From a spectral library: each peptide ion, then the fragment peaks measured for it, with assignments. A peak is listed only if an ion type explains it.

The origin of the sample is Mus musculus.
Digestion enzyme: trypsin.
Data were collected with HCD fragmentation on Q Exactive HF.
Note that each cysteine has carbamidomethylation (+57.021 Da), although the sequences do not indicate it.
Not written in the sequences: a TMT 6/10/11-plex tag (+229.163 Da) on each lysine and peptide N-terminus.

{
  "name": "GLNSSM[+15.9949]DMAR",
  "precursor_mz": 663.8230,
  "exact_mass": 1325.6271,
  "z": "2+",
  "mz_array": [377.1965, 175.1191, 886.4472, 631.8221, 230.1704, 514.3191, 158.0925, 287.1915, 688.3835, 601.3513, 660.3886, 372.2802, 400.2753, 229.1297, 246.1562, 486.3234, 492.2236, 573.3564, 863.3666, 1017.4873, 670.3724, 749.3246, 259.1967, 360.1699, 771.4207],
  "intensity_array": [100, 81, 74, 55, 39, 28, 26, 25, 20, 20, 18, 18, 16, 16, 14, 13, 13, 12, 11, 8, 8, 8, 7, 7, 7],
  "label": ["y3", "y1", "b7-CH4SO", "precursor-CH4SO 2+", "whole tag", "b3", "y1-NH3", "b1", "b5", "b4", "a5", "a2", "b2", "y2-NH3", "y2", "a3", "y4", "a4", "y8-CH4SO", "b8-CH4SO", "b5-H2O", "y7-CH4SO", "a1", "y3-NH3", "b6-CH4SO"]
}
Estimated confidence: confident

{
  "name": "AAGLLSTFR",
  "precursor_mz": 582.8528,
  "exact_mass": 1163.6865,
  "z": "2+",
  "mz_array": [230.1704, 175.1191, 542.3502, 120.0810, 429.2655, 158.0924, 655.4348, 301.2070, 305.1607, 514.3554, 742.4667, 273.2121, 724.4566, 221.1286, 864.4938, 372.2440, 322.1873, 242.1498, 249.1235, 793.4584, 510.2668, 406.2089, 344.2485],
  "intensity_array": [100, 93, 92, 69, 59, 36, 33, 30, 30, 26, 23, 22, 19, 16, 15, 14, 14, 11, 11, 10, 9, 9, 9],
  "label": ["whole tag", "y1", "b4", "imm(F)", "b3", "y1-NH3", "b5", "b1", "y2-NH3", "a4", "b6", "a1", "b6-H2O", "internal TF-CO", "y8", "b2", "y2", "internal AGL", "internal TF", "y7", "y4", "y3-NH3", "a2"]
}
Estimated confidence: confident

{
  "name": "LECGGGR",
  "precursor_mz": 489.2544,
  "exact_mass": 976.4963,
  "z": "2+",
  "mz_array": [230.1705, 158.0926, 175.1191, 472.2969, 506.2144, 343.2542, 315.2590, 635.2568, 746.3708, 689.3496, 215.1141, 329.1566, 346.1829, 632.3279, 604.3317, 133.0433, 444.3026, 272.1355],
  "intensity_array": [100, 46, 35, 23, 18, 18, 13, 12, 12, 11, 10, 9, 9, 7, 7, 7, 7, 6],
  "label": ["whole tag", "y1-NH3", "y1", "b2", "y5", "b1", "a1", "y6", "b5", "b4", "y2-NH3", "y4-NH3", "y4", "b3", "a3", "imm(C(cam))", "a2", "y3-NH3"]
}
Estimated confidence: confident

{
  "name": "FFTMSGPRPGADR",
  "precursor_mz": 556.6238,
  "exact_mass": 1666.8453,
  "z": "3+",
  "mz_array": [175.1191, 230.1705, 120.0811, 515.2574, 625.3555, 524.3076, 377.2384, 158.0925, 341.1454, 895.4355, 349.2437, 155.0816, 756.3953, 607.3435, 418.2046, 498.2312, 808.4066, 843.4269, 249.1233, 497.2467, 751.3829],
  "intensity_array": [100, 91, 81, 56, 40, 26, 25, 14, 14, 13, 12, 12, 9, 8, 8, 8, 8, 7, 7, 7, 7],
  "label": ["y1", "whole tag", "imm(F)", "y5", "b3", "b2", "b1", "y1-NH3", "internal PGAD", "y9-NH3", "a1", "internal GP", "b4", "b3-H2O", "y4", "y5-NH3", "y8-NH3", "b5", "internal FT", "y5-H2O", "y7-NH3"]
}
Estimated confidence: confident

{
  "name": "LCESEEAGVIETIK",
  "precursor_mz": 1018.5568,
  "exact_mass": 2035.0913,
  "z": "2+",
  "mz_array": [230.1705, 376.2749, 343.2544, 590.4073, 978.4501, 977.4434, 315.2593, 503.2854, 632.3276, 848.4031, 1105.5049, 489.3604, 820.4062, 832.5338, 1204.5735, 604.3330, 719.3605, 719.4497, 1049.4814, 1048.4799, 691.3651, 988.6219],
  "intensity_array": [100, 32, 21, 15, 14, 14, 13, 13, 12, 12, 11, 11, 9, 9, 8, 8, 7, 4, 4, 4, 3, 3],
  "label": ["whole tag", "y1", "b1", "y3", "b6 13C", "b6", "a1", "b2", "b3", "b5", "b8", "y2", "a5", "y5", "b9", "a3", "b4", "y4", "b7 13C", "b7", "a4", "y7"]
}
Estimated confidence: confident

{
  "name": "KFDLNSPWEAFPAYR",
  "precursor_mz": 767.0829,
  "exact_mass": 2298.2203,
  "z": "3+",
  "mz_array": [425.2652, 175.1191, 230.1704, 506.2722, 489.2456, 724.3777, 853.4203, 538.8290, 284.1392, 256.1443, 1136.5522, 849.5236, 169.0972, 321.1557, 120.0810, 1039.4996, 159.0917, 413.1817, 653.3405, 582.8469, 136.0758, 582.3450, 158.0924, 1076.6516, 484.2192, 573.3399, 587.4280, 332.1603, 481.8069, 338.1822, 141.1022],
  "intensity_array": [100, 49, 43, 43, 38, 36, 28, 26, 25, 24, 23, 23, 20, 20, 20, 19, 18, 18, 17, 14, 14, 13, 13, 13, 12, 12, 12, 10, 10, 8, 7],
  "label": ["b3 2+", "y1", "whole tag", "y4", "y4-NH3", "y6", "y7", "b5 2+", "internal PW", "internal PW-CO", "y9", "b3", "internal PA", "y2-NH3", "imm(F)", "y8", "imm(W)", "internal PWE", "y5", "b6 2+ 13C", "imm(Y)", "b6 2+", "y1-NH3", "b5", "internal PWEA", "b6-H2O 2+", "b1", "internal PAY", "b4 2+", "y2", "internal PA-CO"]
}
Estimated confidence: confident